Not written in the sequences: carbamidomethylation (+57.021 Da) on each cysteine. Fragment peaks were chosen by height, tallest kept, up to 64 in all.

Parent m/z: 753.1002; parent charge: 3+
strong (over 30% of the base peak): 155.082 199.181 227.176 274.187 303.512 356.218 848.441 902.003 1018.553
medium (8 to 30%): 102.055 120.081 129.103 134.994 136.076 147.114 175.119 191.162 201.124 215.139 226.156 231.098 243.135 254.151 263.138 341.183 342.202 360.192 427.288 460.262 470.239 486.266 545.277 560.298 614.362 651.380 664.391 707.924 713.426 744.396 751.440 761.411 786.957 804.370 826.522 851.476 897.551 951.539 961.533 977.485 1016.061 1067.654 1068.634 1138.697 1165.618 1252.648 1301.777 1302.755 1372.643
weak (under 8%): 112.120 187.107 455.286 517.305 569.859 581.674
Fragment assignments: 175.119 (y1 +R), 274.187 (y2 +V), 486.266 (y4 +PD), 614.362 (y5 +K), 713.426 (y6 +V), 826.522 (y7 +L), 897.551 (y8 +A), 1067.654 (y10 +GL), 1138.697 (y11 +A), 651.380 (y12 2+ +Y), 707.924 (y13 2+ +L), 751.440 (y14 2+ +S), 786.957 (y15 2+ +A), 851.476 (y16 2+ +E), 902.003 (y17 2+ +T), 951.539 (y18 2+ +V), 1016.061 (y19 2+ +E), 227.176 (b2 +LL), 356.218 (b3 +E), 455.286 (b4 +V), 199.181 (a2), 427.288 (a4), 201.124 (internal-VT), 215.139 (internal-LE-CO), 226.156 (internal-KP), 231.098 (internal-TE), 243.135 (internal-LE), 341.183 (internal-KPD), 342.202 (internal-LEV), 102.055 (imm. E), 136.076 (imm. Y)
Peptide: LLEVTEASLYAGLALVKPDVR
Assignment confidence: confident, 99%
Modifications: none
Formula: C103H173N25O31
Monoisotopic mass: 2256.2729 Da
Matched intensity: 54%
Bonds covered: 17 of 20
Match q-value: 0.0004
Source protein: Methionine aminopeptidase (map, A0ABT6T9B9)
Precursor neutral mass: 2256.279 Da

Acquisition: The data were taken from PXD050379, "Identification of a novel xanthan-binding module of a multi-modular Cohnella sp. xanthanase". Sampled organism(s): Cohnella sp. Conditions of this sample: strain: 56 VKM B-36720; genome: JAZDQE000000000; material: culture supernatant (secretome); extract: in-gel tryptic digest. The proteins underwent trypsin digestion. Setup: Q Exactive HF, HCD.